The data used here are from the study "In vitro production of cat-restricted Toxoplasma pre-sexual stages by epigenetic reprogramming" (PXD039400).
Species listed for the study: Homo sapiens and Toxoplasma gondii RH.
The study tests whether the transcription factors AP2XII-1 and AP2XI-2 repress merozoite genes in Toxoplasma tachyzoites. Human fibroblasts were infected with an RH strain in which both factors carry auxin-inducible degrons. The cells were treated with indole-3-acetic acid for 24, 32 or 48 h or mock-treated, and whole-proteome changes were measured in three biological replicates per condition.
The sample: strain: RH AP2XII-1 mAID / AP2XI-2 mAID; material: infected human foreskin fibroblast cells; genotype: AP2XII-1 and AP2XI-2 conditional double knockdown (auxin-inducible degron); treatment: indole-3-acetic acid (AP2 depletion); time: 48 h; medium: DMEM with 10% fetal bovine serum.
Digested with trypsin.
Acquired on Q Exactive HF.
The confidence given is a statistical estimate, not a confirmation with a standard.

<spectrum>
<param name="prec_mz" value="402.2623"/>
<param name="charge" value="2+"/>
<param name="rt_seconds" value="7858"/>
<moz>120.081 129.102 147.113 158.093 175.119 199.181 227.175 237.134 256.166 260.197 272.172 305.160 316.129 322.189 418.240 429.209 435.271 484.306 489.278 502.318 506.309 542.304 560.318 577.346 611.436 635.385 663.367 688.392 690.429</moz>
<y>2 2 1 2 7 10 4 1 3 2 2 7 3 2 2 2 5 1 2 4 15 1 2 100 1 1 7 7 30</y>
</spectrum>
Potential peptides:
1. LLAAIFR, probability 99%
Mods: none
Chemical formula: C39H66N10O8
Monoisotopic mass: 802.5065 Da
Mass error: +4.4 ppm
Share of listed intensity explained: 84%
Protein's organism: Toxoplasma gondii
Stretches of unproven order: none
Fragment matches: 120.081 (imm F) | 158.093 (y1-17) | 175.119 (y1) | 199.181 (a2) | 227.175 (b2) | 256.166 (internal-LAA) | 305.160 (y2-17) | 322.189 (y2) | 418.240 (y3-17) | 435.271 (y3) | 489.278 (y4-17) | 506.309 (y4) | 560.318 (y5-17) | 577.346 (y5) | 690.429 (y6)